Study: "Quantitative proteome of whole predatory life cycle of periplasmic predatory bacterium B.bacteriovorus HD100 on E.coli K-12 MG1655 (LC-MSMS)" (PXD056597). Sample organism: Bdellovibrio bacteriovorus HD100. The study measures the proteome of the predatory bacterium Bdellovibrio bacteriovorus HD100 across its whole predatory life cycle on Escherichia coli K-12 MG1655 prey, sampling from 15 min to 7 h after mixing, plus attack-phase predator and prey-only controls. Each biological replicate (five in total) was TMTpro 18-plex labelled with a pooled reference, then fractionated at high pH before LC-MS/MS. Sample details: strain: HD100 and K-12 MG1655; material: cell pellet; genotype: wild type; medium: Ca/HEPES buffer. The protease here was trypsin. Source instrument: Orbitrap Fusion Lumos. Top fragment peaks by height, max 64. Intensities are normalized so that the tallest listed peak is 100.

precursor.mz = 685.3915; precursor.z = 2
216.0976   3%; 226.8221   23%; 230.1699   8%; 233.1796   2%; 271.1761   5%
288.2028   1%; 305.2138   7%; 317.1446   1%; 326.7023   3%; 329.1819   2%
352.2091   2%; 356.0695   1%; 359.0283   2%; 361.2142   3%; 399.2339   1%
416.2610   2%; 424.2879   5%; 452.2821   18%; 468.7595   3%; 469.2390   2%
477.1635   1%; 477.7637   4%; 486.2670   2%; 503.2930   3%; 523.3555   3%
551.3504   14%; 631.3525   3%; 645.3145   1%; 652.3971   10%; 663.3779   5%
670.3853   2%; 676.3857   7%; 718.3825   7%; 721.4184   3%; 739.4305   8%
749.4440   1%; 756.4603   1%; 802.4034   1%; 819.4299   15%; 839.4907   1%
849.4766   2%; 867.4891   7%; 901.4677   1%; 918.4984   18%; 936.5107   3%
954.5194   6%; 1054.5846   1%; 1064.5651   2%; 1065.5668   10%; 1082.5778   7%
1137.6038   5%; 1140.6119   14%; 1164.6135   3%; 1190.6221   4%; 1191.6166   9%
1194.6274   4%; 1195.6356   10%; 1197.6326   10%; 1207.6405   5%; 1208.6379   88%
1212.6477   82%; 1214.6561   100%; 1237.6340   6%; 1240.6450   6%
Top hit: (+304.21)-FVTSQSQLR (99%)
Modified residues: a TMTpro tag on the N-terminus
Elemental formula: C54[13C]7H101N15[15N]2O18
Theoretical neutral mass: 1368.7686 Da
Share of listed intensity explained: 28%
Backbone bonds with an ion: 7 of 8
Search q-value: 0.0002
Stretches of unproven order: L8-R9
Annotated peaks: 271.1761 [y2-NH3+] | 288.2028 [y2+] | 305.2138 [tag ion] | 317.1446 [TSQ internal] | 329.1819 [SQL internal] | 399.2339 [y3-NH3+] | 416.2610 [y3+] | 424.2879 [a1+] | 452.2821 [b1+] | 486.2670 [y4-NH3+] | 503.2930 [y4+] | 523.3555 [a2+] | 551.3504 [b2+] | 631.3525 [y5+] | 652.3971 [b3+] | 676.3857 [precursor-H2O++] | 718.3825 [y6+] | 721.4184 [b4-H2O+] | 739.4305 [b4+] | 802.4034 [y7-NH3+] | 819.4299 [y7+] | 839.4907 [a5+] | 849.4766 [b5-H2O+] | 867.4891 [b5+] | 901.4677 [y8-NH3+] | 918.4984 [y8+] | 936.5107 [b6-H2O+] | 954.5194 [b6+] | 1054.5846 [a7+] | 1064.5651 [b7-H2O+] | 1082.5778 [b7+]